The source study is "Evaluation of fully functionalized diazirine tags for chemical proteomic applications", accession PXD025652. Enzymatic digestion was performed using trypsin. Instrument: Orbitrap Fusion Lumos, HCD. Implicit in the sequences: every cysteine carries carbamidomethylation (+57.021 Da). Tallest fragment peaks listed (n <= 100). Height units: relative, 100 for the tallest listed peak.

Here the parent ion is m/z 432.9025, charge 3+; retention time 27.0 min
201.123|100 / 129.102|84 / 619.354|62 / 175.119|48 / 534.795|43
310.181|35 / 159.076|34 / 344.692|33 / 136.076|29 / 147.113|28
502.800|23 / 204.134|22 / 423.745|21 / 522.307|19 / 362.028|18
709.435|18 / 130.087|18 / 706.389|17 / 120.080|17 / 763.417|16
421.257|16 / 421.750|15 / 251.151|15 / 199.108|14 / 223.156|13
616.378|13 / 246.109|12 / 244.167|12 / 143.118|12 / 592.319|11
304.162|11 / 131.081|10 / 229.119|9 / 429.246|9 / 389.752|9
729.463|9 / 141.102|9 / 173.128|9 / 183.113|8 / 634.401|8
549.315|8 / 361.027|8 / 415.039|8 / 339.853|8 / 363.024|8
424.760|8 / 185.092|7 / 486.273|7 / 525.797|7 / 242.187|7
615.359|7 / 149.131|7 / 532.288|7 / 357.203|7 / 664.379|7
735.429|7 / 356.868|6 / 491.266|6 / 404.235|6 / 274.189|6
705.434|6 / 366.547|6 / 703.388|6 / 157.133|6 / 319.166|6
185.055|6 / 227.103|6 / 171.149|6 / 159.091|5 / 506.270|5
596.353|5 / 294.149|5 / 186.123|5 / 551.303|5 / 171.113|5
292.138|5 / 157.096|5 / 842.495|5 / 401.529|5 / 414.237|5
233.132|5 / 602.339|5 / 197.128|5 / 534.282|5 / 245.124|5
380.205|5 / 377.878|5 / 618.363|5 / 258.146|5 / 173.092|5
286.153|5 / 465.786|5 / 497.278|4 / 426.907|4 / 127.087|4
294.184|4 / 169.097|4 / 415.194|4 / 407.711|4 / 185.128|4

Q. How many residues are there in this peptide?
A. 11 residues in total.

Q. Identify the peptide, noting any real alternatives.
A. DLPEHAVLKM(ox)K [very strong, 99%]

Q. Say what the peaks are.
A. 201.123 a2; 129.102 y1-H2O; 534.795 y9²⁺; 147.113 y1; 502.800 y9-CH4SO²⁺; 130.087 y1-NH3; 421.257 HAVL internal; 421.750 y7²⁺; 229.119 b2; 389.752 y7-CH4SO²⁺; 634.401 y5; 486.273 y8²⁺; 525.797 y9-H2O²⁺; 357.203 y9³⁺ M+1; 356.868 y9³⁺; 404.235 y3-H2O; 705.434 y6; 294.149 y2; 842.495 y7; 426.907 precursor-H2O³⁺